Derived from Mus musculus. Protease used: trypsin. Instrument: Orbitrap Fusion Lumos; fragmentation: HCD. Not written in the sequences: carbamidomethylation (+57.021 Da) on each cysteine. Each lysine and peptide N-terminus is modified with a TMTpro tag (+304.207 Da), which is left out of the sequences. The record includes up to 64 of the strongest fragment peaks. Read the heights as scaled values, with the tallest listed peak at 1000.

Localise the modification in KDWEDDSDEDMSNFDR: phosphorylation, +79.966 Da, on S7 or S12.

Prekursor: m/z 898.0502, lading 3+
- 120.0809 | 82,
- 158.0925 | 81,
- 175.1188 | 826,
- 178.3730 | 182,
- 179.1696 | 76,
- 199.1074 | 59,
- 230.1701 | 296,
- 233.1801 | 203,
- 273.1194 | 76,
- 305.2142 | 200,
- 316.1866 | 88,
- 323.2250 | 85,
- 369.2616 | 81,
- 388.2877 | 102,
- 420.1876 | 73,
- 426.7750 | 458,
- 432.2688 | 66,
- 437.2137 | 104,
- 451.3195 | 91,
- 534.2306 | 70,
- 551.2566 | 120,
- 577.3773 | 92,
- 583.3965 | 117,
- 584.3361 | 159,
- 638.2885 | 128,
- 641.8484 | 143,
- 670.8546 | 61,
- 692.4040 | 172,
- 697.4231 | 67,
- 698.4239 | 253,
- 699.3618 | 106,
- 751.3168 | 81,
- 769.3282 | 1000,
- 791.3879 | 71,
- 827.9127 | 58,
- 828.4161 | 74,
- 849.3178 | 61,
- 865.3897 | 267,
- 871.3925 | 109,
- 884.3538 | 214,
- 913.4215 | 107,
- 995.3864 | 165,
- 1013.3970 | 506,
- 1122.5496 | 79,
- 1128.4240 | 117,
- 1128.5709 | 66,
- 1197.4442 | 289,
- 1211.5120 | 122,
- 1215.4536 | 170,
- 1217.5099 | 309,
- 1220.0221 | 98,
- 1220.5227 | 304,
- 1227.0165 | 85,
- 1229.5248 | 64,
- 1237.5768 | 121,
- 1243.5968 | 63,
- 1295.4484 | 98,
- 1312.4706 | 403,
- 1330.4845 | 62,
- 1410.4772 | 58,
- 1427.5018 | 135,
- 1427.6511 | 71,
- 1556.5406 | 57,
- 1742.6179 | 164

The peptide is KDWEDDS[+79.9663]DEDMSNFDR; the site is S7. Ion evidence (y6 at 769.3282, y7 at 884.3538 and y8 at 1013.3970) fits S7, not S12.

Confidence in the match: 99%
Ion assignments: y1 at 175.1188, y3 at 437.2137, y4 at 551.2566, y5 at 638.2885, y6 at 769.3282, y7 at 884.3538, y8 at 1013.3970, y9 at 1128.4240, b1(2+) at 369.2616, b2(2+) at 426.7750, b4(2+) at 584.3361, b5(2+) at 641.8484, b6(2+) at 699.3618, y1-NH3 at 158.0925, y2-NH3 at 273.1194, y3-NH3 at 420.1876, y4-NH3 at 534.2306, y6-H2O at 751.3168, y8-H2O at 995.3864, y10-H3PO4 at 1197.4442, y11-H3PO4 at 1312.4706, y12-H3PO4 at 1427.5018, y13-H3PO4 at 1556.5406, y14-H3PO4 at 1742.6179, b8-H3PO4(2+) at 791.3879, b10-H3PO4(2+) at 913.4215, parent-H3PO4(3+) at 865.3897, F immonium at 120.0809, intact tag at 305.2142